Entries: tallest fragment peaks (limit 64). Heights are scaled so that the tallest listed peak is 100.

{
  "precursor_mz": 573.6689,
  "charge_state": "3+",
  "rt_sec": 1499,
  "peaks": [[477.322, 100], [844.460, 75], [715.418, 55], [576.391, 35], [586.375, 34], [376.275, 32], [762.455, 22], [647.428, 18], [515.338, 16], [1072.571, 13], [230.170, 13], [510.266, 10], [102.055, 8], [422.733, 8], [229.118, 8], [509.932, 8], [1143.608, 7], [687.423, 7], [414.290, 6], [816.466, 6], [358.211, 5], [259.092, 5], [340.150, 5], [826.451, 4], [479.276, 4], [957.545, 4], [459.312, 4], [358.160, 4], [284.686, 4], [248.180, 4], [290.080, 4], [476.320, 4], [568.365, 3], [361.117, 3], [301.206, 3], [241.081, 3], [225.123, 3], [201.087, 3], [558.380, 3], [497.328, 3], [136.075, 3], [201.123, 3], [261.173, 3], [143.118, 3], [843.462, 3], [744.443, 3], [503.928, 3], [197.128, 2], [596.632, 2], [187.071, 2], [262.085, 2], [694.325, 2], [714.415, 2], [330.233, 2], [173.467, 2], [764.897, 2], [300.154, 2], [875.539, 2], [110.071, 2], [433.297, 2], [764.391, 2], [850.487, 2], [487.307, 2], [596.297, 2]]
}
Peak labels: {"376.275": "y1", "477.322": "y2", "576.391": "y3", "647.428": "y4", "762.455": "y5", "875.539": "y6", "301.206": "b1", "414.290": "b2", "515.338": "b3", "586.375": "b4", "715.418": "b5", "844.460": "b6", "957.545": "b7", "1072.571": "b8", "1143.608": "b9", "459.312": "y2-18", "558.380": "y3-18", "744.443": "y5-18", "497.328": "b3-18", "568.365": "b4-18", "826.451": "b6-18", "687.423": "a5", "816.466": "a6", "187.071": "DA internal", "201.087": "AE internal", "201.123": "VT internal", "229.118": "LD internal", "241.081": "EE-18 internal", "259.092": "EE internal", "300.154": "LDA internal", "340.150": "ELD-18 internal", "358.160": "ELD internal", "102.055": "E immonium", "230.170": "whole tag"}
Top hit: [+229.1629]-ALTAEELDAVTK[+229.1629]
Estimated probability: 99%
Monoisotopic mass: 1717.9868 Da | Precursor error: -1.1 ppm | Share of listed intensity explained: 84% | Precursor neutral mass: 1717.985 Da

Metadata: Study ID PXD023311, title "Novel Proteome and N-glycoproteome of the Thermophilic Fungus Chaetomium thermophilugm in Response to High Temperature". organism=Thermochaetoides thermophila. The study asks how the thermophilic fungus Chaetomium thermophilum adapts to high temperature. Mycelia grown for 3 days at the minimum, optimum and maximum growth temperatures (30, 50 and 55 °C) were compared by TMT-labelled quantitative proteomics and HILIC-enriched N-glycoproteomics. The sample: strain: CGMCC 3.17990; material: mycelium; medium: CCM medium; time: 3 days growth; temperature: 30, 50 and 55 °C mixed in one TMT set; fraction: 10. The protease used was trypsin. Instrument: Q Exactive Plus, HCD.